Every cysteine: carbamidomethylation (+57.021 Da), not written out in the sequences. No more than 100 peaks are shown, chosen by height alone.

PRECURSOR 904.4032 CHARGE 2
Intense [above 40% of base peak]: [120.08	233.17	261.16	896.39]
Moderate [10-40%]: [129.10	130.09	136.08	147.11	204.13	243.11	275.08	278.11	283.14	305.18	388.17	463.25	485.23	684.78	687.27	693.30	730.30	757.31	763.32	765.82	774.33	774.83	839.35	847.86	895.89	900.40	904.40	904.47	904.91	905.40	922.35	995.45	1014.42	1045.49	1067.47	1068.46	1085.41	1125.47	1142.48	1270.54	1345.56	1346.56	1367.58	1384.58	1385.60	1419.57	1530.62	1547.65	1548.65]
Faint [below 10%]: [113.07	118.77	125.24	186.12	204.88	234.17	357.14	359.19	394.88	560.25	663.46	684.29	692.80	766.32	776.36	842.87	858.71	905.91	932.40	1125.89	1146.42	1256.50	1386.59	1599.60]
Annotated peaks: 147.11 y(1), 204.13 y(2), 305.18 y(3), 463.25 y(5), 763.32 y(7), 1014.42 y(9), 1142.48 y(10), 1270.54 y(11), 1384.58 y(12), 692.80 y(12)++, 1547.65 y(13), 774.33 y(13)++, 847.86 y(14)++, 261.16 b(2), 1045.49 b(8), 1345.56 b(10), 129.10 y(1)-H2O, 130.09 y(1)-NH3, 186.12 y(2)-H2O, 1125.47 y(10)-NH3, 1367.58 y(12)-NH3, 684.29 y(12)-NH3++, 1530.62 y(13)-NH3, 765.82 y(13)-NH3++, 839.35 y(14)-NH3++, 776.36 b(6)-H2O, 233.17 a(2), 895.89 precursor-NH3++, 904.40 precursor++, 243.11 int NQ, 278.11 int YN, 120.08 immonium F, 136.08 immonium Y, 234.17 a(2) M+1, 684.78 y(12)-NH3++ M+1, 693.30 y(12)++ M+1, 766.32 y(13)-NH3++ M+1, 774.83 y(13)++ M+1, 904.91 precursor++ M+1, 1346.56 b(10) M+1, 1385.60 y(12) M+1, 1386.59 y(12) M+2, 1548.65 y(13) M+1
ID: IFYNQQNHYDGTTGK plus a sodium ion in place of a proton (+21.982 Da), site not determined
P(correct): 0.90
Precursor neutral mass: 1806.792 Da

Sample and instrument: Protease for the digest: trypsin. Data acquired on Q Exactive.